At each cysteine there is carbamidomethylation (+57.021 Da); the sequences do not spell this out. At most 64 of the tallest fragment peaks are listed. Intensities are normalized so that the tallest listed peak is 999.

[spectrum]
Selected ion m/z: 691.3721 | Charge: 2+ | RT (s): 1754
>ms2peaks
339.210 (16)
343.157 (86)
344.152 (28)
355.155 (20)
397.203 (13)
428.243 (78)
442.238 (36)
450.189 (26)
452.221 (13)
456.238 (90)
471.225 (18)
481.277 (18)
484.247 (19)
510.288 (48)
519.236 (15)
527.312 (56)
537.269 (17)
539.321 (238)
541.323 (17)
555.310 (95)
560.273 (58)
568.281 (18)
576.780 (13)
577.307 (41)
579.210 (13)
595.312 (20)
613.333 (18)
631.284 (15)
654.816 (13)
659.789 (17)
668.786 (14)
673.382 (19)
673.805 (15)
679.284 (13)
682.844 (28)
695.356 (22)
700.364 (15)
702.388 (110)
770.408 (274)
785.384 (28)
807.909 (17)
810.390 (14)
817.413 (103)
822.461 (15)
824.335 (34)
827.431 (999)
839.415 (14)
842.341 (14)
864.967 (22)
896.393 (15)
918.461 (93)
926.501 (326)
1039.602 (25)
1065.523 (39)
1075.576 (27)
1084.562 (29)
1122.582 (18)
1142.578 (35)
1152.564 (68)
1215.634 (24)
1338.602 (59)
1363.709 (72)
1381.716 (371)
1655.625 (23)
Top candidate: LDNLVGPLAEANR
ID confidence: 90%
Not ruled out: none close
Elemental formula: C59H100N18O20
Intensity explained: 53%
Backbone bonds with an ion: 6 of 12
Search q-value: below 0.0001
Matched peaks: 343.157 = b3, 428.243 = a4, 456.238 = b4, 471.225 = y4-H2O, 527.312 = a5, 555.310 = b5, 560.273 = y5, 577.307 = y11 2+, 595.312 = b6-NH3, 682.844 = p-NH3 2+, 770.408 = y7, 810.390 = y8-NH3, 822.461 = b8, 827.431 = y8, 926.501 = y9, 1075.576 = b11-H2O

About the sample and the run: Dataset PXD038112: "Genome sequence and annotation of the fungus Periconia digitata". The sample originates from Periconia digitata. Conditions of this sample: strain: Y3 (CNCM I-4278); material: mycelium. Enzymatic digestion was performed using trypsin. Tandem mass spectra were obtained on timsTOF Pro.